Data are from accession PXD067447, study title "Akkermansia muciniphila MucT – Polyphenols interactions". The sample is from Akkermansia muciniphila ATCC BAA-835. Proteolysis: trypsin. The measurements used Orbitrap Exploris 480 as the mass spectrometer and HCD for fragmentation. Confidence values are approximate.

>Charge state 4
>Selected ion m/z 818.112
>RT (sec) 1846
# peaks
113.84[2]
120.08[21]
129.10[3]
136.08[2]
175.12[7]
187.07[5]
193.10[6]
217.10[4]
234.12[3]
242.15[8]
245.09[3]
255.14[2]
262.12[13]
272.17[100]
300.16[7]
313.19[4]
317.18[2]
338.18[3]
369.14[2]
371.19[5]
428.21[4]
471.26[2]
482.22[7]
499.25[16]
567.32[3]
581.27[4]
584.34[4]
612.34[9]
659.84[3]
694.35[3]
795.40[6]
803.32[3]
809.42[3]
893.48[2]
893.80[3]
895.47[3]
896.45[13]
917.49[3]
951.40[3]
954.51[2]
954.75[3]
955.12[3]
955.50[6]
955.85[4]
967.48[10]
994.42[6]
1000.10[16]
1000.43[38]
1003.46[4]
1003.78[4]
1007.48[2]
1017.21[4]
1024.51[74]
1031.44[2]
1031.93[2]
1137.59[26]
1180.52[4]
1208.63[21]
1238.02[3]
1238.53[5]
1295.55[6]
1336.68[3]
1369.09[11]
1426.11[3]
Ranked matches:
1. FNFDDNALYRHPEIMEMRDETEEDPR (uncertain)
Annotation: 175.12 = y(1) | 272.17 = y(2) | 262.12 = b(2) | 1000.10 = b(24)+++ | 255.14 = y(2)-NH3 | 245.09 = b(2)-NH3 | 1369.09 = b(22)-NH3++ | 234.12 = a(2) | 120.08 = imm(F) | 136.08 = imm(Y) | 1000.43 = b(24)+++ 13C
Further peaks fit a co-eluting peptide: GELQAIGATTLNEYR [z=2] - 187.07 = b(2) | 300.16 = b(3) | 338.18 = y(2) | 428.21 = b(4) | 499.25 = b(5) | 581.27 = y(4) | 612.34 = b(6) | 694.35 = y(5) | 795.40 = y(6) | 896.45 = y(7) | 967.48 = y(8) | 1024.51 = y(9) | 1137.59 = y(10) | 1208.63 = y(11) | 1336.68 = y(12)